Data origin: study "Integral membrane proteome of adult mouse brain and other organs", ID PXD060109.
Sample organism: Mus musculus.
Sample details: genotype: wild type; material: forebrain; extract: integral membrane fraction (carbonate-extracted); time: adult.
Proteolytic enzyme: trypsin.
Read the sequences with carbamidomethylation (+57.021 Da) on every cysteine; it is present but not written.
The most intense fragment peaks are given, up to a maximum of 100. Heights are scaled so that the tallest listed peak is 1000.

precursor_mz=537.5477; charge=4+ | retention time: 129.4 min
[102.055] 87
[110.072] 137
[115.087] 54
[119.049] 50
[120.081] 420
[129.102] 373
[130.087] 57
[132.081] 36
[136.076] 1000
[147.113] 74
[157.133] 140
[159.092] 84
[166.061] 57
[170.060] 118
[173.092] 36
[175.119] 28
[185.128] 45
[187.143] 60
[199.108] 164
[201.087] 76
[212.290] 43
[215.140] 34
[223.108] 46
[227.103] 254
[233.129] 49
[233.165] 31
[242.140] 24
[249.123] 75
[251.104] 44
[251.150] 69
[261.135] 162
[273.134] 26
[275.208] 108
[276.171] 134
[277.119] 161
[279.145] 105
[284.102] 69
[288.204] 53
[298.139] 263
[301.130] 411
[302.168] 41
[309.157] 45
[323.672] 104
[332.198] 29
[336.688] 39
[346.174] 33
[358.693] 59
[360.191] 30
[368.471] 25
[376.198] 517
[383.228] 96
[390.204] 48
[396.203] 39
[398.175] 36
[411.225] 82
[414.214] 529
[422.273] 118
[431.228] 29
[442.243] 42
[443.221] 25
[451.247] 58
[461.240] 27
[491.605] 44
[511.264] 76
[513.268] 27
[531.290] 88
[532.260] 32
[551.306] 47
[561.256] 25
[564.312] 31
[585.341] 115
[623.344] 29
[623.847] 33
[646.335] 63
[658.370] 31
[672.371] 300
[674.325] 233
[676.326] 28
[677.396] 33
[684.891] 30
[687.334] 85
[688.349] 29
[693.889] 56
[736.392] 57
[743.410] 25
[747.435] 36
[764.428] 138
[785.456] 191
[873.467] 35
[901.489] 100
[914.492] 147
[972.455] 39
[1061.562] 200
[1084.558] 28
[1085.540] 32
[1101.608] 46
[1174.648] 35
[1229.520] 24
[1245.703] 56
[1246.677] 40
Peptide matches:
  WSKPYVATLSLHSLFELR (secure)
Calculated monoisotopic mass: 2146.1575 Da; Precursor error: +1.9 ppm; Order not fixed by the main ion series: W1-V6, T8-L9, S10-L11, F15-E16
Peak assignments: imm(E) = 102.055, imm(H) = 110.072, imm(F) = 120.081, imm(Y) = 136.076, imm(W) = 159.092, y1 = 175.119, y2 = 288.204, internal TLS = 302.168, internal PYV = 360.191, internal LFE = 390.204, internal PYVA = 431.228, y7-H2O^2 = 442.243, y7^2 = 451.247, y9^2 = 551.306, y4 = 564.312, b11^2 = 623.847, y11^2 = 658.370, y5 = 677.396, y12-H2O^2 = 684.891, y12^2 = 693.889, y6 = 764.428, y7 = 901.489, y9 = 1101.608, b11 = 1246.677